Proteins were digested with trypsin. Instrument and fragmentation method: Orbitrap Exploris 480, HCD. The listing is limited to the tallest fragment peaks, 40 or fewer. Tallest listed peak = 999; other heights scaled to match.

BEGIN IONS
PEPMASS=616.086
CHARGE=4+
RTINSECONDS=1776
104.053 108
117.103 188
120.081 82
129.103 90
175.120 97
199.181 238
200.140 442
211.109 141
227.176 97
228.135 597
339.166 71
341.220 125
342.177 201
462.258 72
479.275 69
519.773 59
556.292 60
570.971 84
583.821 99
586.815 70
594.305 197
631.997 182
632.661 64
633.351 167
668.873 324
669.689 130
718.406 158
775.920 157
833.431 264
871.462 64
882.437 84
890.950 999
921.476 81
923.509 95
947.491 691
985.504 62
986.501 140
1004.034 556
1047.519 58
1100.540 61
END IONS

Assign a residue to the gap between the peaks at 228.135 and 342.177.
A difference of 114.042 is observed; it matches asparagine (N), residue mass 114.043.

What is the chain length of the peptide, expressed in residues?
Residues: 22.

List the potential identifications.
VQNILIDDDVAVKDSLYTAGRR 0.99

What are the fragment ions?
890.950 = y16^2, 947.491 = y17^2, 228.135 = b2, 1004.034 = y18^2, 200.140 = a2, 668.873 = y12^2, 833.431 = y15^2, 199.181 = internal-IL-CO, 342.177 = b3, 594.305 = y16^3, 631.997 = y17^3, 633.351 = y11^2, 718.406 = y13^2, 775.920 = y14^2, 211.109 = b2-NH3, 669.689 = y18^3, 341.220 = internal-NIL, 583.821 = y10^2, 227.176 = internal-IL, 175.120 = y1, 923.509 = y8, 882.437 = y16-NH3^2, 462.258 = y8^2, 479.275 = y13^3, 519.773 = y9^2

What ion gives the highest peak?
Identity of m/z 890.950: y16^2 - the last 16 residues (DDDVAVKDSLYTAGRR), charge 2+.

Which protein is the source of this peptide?
phosphoenolpyruvate--glycerone phosphotransferase (DVU_0979, Q72DF0, Nitratidesulfovibrio vulgaris), residues 126 to 147.